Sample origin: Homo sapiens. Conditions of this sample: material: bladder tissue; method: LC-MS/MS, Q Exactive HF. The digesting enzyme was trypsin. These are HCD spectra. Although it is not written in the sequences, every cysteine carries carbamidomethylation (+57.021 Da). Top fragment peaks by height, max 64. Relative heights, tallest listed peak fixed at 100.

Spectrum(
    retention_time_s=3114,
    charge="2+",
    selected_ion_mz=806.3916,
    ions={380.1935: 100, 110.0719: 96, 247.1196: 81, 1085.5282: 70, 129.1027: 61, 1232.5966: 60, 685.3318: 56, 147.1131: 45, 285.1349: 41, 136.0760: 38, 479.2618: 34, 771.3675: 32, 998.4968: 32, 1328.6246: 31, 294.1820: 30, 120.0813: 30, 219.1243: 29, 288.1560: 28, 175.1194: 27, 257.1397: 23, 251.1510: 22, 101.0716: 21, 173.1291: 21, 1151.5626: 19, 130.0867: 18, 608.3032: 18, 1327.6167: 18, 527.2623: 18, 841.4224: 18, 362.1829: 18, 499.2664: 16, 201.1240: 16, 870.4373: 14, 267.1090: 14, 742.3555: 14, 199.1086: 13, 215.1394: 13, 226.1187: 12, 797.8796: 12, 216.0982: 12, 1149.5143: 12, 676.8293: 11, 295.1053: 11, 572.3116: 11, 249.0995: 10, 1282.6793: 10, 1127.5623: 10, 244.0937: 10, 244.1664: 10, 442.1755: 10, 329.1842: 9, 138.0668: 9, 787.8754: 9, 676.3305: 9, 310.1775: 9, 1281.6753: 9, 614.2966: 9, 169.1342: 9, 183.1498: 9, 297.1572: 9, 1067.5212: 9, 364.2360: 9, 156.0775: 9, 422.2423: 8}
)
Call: LEHFSGAVYEGQFK
Confidence in the match: 99%
Could also be: none
Formula: C75H106N18O22
Precursor error: -2.6 ppm
Share of listed intensity explained: 67%
Backbone bonds with an ion: 11 of 13
Protein: MORN repeat-containing protein 2 (MORN2, Q502X0)
Order taken from the database: L1-E2, G6-A7
Fragment assignments:
y1: 147.1131
y2: 294.1820
y3: 422.2423
y4: 479.2618
y5: 608.3032
y6: 771.3675
y7: 870.4373
y9: 998.4968
y10: 1085.5282
y11: 1232.5966
y12²⁺: 685.3318
b3: 380.1935
b4: 527.2623
b5: 614.2966
b7: 742.3555
b8: 841.4224
y1-H2O: 129.1027
y1-NH3: 130.0867
y10-H2O: 1067.5212
y12-H2O²⁺: 676.3305
b3-H2O: 362.1829
a2: 215.1394
a4: 499.2664
prec-NH3²⁺: 797.8796
int(SGA): 216.0982
int(EH-H2O): 249.0995
int(HF-CO): 257.1397
int(EH): 267.1090
int(HF): 285.1349
immonium Q: 101.0716
immonium H: 110.0719
immonium F: 120.0813
immonium Y: 136.0760
y12-H2O²⁺ 13C: 676.8293